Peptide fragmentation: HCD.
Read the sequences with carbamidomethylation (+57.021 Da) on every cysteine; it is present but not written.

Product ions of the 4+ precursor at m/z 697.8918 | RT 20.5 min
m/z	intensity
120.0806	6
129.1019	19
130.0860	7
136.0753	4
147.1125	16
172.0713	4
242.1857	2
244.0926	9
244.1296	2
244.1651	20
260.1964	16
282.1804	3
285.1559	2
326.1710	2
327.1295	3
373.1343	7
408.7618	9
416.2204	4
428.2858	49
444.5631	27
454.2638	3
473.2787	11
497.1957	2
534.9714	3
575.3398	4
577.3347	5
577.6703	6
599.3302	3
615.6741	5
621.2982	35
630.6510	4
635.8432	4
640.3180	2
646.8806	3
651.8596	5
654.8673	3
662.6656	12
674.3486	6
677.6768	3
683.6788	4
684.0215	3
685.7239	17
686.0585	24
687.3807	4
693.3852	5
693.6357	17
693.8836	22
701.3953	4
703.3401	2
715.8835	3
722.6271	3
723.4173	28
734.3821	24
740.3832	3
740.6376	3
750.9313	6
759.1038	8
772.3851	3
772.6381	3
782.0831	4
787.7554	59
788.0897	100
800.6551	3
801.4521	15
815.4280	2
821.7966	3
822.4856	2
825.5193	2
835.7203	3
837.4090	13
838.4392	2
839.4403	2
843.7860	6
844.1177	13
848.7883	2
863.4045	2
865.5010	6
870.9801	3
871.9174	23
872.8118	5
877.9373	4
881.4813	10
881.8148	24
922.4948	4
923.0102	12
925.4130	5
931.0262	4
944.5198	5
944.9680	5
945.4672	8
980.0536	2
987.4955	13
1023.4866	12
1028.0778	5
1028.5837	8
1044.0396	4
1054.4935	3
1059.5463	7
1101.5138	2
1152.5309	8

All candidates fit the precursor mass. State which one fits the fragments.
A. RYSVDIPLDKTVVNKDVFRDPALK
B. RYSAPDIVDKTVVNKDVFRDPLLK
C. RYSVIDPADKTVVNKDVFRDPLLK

Answer: A (RYSVDIPLDKTVVNKDVFRDPALK). Matching b and y ions: 24 for A, 6 for B and 9 for C.

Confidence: 99%
Explained peaks:
147.1125 → y_1
260.1964 → y_2
428.2858 → y_4
473.2787 → y_8^2+
651.8596 → y_11^2+
701.3953 → y_12^2+
750.9313 → y_13^2+
801.4521 → y_14^2+
865.5010 → y_15^2+
577.3347 → y_15^3+
923.0102 → y_16^2+
615.6741 → y_16^3+
1028.0778 → y_18^2+
685.7239 → y_18^3+
723.4173 → y_19^3+
621.2982 → b_5
734.3821 → b_6
416.2204 → b_7^2+
944.5198 → b_8
1059.5463 → b_9
922.4948 → b_16^2+
787.7554 → b_20^3+
843.7860 → b_22^3+
881.4813 → b_23^3+
129.1019 → y_1-H2O
130.0860 → y_1-NH3
242.1857 → y_2-H2O
635.8432 → b_11-H2O^2+
693.3852 → parent-H2O^4+
693.6357 → parent-NH3^4+
244.1296 → internal DK
282.1804 → internal PAL
326.1710 → internal DIP
454.2638 → internal PLDK
120.0806 → imm F
136.0753 → imm Y
577.6703 → y_15^3+ iso1
686.0585 → y_18^3+ iso1
693.8836 → parent-NH3^4+ iso1
788.0897 → b_20^3+ iso1
844.1177 → b_22^3+ iso1
881.8148 → b_23^3+ iso1
1028.5837 → y_18^2+ iso1